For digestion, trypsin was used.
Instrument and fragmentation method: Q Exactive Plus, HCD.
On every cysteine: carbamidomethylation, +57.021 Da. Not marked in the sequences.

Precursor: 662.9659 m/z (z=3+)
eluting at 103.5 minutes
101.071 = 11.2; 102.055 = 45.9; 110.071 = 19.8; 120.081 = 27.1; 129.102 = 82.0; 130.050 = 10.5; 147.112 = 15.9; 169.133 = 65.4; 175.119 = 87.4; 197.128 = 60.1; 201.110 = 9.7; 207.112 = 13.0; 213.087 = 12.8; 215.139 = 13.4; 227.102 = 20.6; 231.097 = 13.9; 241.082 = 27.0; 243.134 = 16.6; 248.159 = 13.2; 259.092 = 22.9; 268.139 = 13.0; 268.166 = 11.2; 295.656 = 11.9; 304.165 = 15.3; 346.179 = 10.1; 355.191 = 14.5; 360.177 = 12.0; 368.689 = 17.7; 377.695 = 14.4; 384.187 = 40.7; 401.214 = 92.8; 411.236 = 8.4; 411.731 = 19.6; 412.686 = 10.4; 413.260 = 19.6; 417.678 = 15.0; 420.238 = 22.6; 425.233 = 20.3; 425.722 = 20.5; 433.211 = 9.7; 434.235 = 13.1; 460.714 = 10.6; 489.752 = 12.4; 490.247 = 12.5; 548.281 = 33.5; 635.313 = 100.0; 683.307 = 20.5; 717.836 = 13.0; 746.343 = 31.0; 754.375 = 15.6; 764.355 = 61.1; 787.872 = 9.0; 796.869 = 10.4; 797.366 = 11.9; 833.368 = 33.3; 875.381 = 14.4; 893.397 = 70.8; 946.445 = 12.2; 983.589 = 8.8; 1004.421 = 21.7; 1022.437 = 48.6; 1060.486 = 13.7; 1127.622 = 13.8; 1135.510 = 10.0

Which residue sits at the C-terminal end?
Arginine, i.e. R.

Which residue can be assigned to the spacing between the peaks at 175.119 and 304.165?
The interval measures 129.046 and matches glutamate (E), residue mass 129.043.

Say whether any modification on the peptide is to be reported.
Yes. Mods: phosphorylation on T4.

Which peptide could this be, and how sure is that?
QRKT(+79.97)EELEEESFPER (99%)

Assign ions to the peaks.
y1 (175.12), y2 (304.17), y3 (401.21), y3^2+ (201.11), y4 (548.28), y5 (635.31), y6 (764.36), y7 (893.40), y8 (1022.44), y9 (1135.51), b3 (413.26), y3-NH3 (384.19), y6-H2O (746.34), y7-H2O (875.38), y8-H2O (1004.42), b2-NH3 (268.14), b6-H3PO4 (754.38), b6-H3PO4^2+ (377.70), b6-H2O^2+ (417.68), b7-H3PO4^2+ (434.24), b13-H2O^2+ (833.37), a1 (101.07), EL-CO internal (215.14), PE internal (227.10), EE-CO internal (231.10), EE-H2O internal (241.08), EL internal (243.13), EE internal (259.09), immonium E (102.06), immonium F (120.08)

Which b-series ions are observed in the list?
b3.